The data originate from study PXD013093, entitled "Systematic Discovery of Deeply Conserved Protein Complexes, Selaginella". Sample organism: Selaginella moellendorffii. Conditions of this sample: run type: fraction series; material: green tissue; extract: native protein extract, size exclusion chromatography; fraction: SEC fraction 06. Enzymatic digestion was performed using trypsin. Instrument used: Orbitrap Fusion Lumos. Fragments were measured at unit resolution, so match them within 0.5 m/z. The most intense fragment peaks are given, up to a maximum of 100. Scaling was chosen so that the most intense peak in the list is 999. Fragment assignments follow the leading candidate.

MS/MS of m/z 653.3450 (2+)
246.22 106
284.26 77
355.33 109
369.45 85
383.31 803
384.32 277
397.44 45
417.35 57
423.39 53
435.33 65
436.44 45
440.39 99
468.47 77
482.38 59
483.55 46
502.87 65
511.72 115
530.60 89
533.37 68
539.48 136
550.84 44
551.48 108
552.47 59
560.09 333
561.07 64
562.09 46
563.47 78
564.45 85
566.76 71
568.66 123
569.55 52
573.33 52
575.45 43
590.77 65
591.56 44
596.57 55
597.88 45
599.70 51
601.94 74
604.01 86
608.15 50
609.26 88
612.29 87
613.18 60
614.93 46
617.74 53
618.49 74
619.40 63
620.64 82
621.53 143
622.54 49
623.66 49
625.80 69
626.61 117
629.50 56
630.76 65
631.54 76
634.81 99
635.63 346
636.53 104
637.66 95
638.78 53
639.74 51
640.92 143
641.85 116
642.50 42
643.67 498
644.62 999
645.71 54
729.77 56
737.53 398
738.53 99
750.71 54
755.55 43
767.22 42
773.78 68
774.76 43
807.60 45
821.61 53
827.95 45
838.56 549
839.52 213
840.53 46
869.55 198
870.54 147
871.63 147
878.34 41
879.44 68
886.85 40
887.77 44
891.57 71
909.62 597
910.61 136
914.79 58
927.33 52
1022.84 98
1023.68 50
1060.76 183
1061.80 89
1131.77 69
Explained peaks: 246.22 is y2 +AR, 533.37 is y5 +TAD, 737.53 is y7 +GM[+15.9949], 838.56 is y8 +T, 909.62 is y9 +A, 568.66 is y11^2 +LL, 397.44 is b4, 468.47 is b5 +A, 569.55 is b6 +T, 626.61 is b7 +G, 1060.76 is b11, 1131.77 is b12 +A, 821.61 is y8-17, 891.57 is y9-18, 551.48 is b6-18, 755.55 is b8-18, 369.45 is a4 or y7^2, 644.62 is parent-18^2, 738.53 is y7 iso1, 839.52 is y8 iso1, 910.61 is y9 iso1, 1061.80 is b11 iso1
Potential peptides:
1. IGLLATGM[+15.9949]TADAR: confident, 99%
Modified residues: oxidation on M8 | Monoisotopic mass: 1304.6758 Da | Share of listed intensity explained: 37% | Backbone bonds with an ion: 8 of 12 | Protein match: Proteasome subunit alpha type (SELMODRAFT_272088, D8T290) | Location: 76-88 | Neutral mass: 1304.675 Da | Order not shown by the fragments: I1-G2, T9-D11